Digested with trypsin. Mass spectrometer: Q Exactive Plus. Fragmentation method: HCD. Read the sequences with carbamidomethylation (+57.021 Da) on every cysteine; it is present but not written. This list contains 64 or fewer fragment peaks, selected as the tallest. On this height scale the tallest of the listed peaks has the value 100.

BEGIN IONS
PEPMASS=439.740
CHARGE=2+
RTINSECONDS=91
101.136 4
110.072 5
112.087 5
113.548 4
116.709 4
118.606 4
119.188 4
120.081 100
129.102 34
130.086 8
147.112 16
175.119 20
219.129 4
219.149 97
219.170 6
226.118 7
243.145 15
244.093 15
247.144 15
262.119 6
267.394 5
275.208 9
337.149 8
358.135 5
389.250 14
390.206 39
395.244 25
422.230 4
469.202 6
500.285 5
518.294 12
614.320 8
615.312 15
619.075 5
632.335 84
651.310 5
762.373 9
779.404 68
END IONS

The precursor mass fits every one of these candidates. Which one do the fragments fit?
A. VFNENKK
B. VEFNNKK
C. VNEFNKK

Answer: A (VFNENKK).

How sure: very high, 99%
Assigned peaks: imm. F at 120.08 | a2 at 219.15 | y5 at 632.34 | y6 at 779.40 | y6++ at 390.21 | y1-H2O at 129.10 | y1 at 147.11 | b2 at 247.14 | y5-NH3 at 615.31 | NK internal at 243.15 | NE internal at 244.09 | y3 at 389.25 | y4 at 518.29 | y6-NH3 at 762.37 | y2 at 275.21 | y1-NH3 at 130.09 | y5-H2O at 614.32 | FN internal at 262.12 | y4-H2O at 500.29 | NEN internal at 358.14